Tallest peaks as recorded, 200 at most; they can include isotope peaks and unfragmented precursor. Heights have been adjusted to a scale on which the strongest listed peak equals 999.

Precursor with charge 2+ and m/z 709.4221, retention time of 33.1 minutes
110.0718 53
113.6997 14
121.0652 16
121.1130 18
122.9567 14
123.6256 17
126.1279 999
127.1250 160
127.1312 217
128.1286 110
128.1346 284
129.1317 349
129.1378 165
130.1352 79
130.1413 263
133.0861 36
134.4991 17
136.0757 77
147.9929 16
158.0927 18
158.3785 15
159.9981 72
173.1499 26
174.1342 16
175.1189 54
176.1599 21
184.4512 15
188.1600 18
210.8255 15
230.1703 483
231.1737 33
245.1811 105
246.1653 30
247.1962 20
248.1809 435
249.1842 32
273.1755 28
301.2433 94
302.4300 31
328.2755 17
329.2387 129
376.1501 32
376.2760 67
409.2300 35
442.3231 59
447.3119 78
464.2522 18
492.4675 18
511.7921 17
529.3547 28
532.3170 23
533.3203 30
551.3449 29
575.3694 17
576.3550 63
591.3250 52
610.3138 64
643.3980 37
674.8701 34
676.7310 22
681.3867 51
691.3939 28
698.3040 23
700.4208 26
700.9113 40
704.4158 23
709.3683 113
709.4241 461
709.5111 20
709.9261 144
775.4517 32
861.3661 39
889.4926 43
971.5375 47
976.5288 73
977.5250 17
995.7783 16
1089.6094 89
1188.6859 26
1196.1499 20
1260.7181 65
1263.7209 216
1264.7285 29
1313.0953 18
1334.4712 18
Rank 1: [TMT6plex]-VLSNAQEAK[TMT6plex]
Chance of being right: 99%
Modifications: a TMT 6/10/11-plex tag on the N-terminus and a TMT 6/10/11-plex tag on K9 | Elemental formula: C56[13C]8H110N14[15N]2O19 | Calculated monoisotopic mass: 1416.8342 Da | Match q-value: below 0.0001 | Protein's organism: Synechococcus elongatus | Observed mass: 1416.830 Da
Annotation:
tag reporter 126.1279
cleaved tag 230.1703
p^2 709.4241
tag reporter 129.1317
tag reporter 128.1346
tag reporter 130.1413
tag reporter 127.1312
tag reporter 129.1378
tag reporter 127.1250
p^2 M+1 709.9261
b1 329.2387
tag reporter 128.1286
a1 301.2433
y8 1089.6094
tag reporter 130.1352
y2 447.3119
y7 976.5288
y1 376.2760
y3 576.3550
b2 442.3231
b7 971.5375
y6 889.4926
p-17^2 700.9113
b4 643.3980
cleaved tag M+1 231.1737
y5 775.4517
b3 529.3547
p-18^2 700.4208
y4 704.4158
y7 M+1 977.5250

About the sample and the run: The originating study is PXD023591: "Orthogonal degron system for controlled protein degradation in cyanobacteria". Sample species: Synechococcus elongatus PCC 7942 = FACHB-805. Acetone precipitation, TFE-assisted reduction/alkylation, trypsin/LysC digestion, C18 StageTip cleanup, TMT labelling and pooling; nanoLC C18 125-min gradient on Q Exactive HF-X, top-15 HCD DDA. Recorded for this sample: strain: PCC 7942; method: TMT labelling, nanoLC-MS/MS Q Exactive HF-X, HCD DDA; mixed conditions: uninduced, 2 h induced, 4 h induced degron system (3 replicates each). Proteolytic enzyme: trypsin.